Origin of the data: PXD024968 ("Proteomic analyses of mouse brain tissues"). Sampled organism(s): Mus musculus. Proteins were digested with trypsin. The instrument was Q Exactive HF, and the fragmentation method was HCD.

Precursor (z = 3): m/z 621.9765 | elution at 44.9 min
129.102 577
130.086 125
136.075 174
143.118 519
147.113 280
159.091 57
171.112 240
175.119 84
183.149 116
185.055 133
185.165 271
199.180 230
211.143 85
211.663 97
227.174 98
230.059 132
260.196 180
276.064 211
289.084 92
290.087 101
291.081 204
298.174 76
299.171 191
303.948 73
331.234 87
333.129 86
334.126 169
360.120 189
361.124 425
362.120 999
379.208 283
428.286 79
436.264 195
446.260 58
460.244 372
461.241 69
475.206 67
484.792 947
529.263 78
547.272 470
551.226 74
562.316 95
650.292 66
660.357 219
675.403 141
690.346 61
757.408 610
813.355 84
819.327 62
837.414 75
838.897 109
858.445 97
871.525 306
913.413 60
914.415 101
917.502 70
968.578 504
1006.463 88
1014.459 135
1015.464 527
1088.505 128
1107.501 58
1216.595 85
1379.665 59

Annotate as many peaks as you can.
147.113 -> y1 | 460.244 -> y4 | 547.272 -> y5 | 660.357 -> y6 | 757.408 -> y7 | 379.208 -> y7^2+ | 858.445 -> y8 | 1088.505 -> y10 | 1216.595 -> y11 | 1379.665 -> y12 | 690.346 -> y12^2+ | 171.112 -> b2 | 299.171 -> b3 | 1006.463 -> b8 | 1107.501 -> b9 | 129.102 -> y1-18 | 130.086 -> y1-17 | 529.263 -> y5-18 | 838.897 -> y14-17^2+ | 143.118 -> a2 | 298.174 -> internal PLS | 136.075 -> imm Y | 159.091 -> imm W

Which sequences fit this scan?
AVQWYKDDTPLSPSEK
Confidence: confident

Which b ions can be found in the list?
b2, b3, b8 and b9.